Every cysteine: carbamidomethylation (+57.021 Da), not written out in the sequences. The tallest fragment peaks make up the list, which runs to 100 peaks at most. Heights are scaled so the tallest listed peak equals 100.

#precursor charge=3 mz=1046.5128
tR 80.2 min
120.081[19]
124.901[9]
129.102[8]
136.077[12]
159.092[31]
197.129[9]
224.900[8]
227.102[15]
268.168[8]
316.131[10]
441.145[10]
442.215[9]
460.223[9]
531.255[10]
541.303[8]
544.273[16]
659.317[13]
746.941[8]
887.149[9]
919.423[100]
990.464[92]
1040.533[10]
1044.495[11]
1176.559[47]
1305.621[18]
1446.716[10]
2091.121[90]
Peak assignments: 531.255 (y5) | 659.317 (y6) | 919.423 (y8) | 460.223 (y8 2+) | 990.464 (y9) | 1176.559 (y11) | 1305.621 (y12) | 544.273 (b5) | 1446.716 (b14) | 227.102 (internal PE) | 268.168 (internal VAP) | 316.131 (internal WE) | 120.081 (Imm-F) | 136.077 (Imm-Y) | 159.092 (Imm-W)
Best candidate: GFPEISFQPSSAVVVTWESVAPYQGPSRD, 90%
Mods: none; Precursor mass error: +0.8 ppm; Cleavages seen: 8 of 28; Termini: one end was not made by the enzyme

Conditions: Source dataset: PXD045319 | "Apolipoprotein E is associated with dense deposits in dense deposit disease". The analysed material came from Homo sapiens. The study compares the glomerular proteome of two forms of C3 glomerulopathy, dense deposit disease and C3 glomerulonephritis, to explain why deposits appear dense only in dense deposit disease. Glomeruli were laser-microdissected from kidney biopsies of patient cases and controls and analysed by label-free LC-MS/MS. The sample: material: laser-microdissected glomeruli (FFPE kidney biopsy). Digestion of the proteins employed trypsin.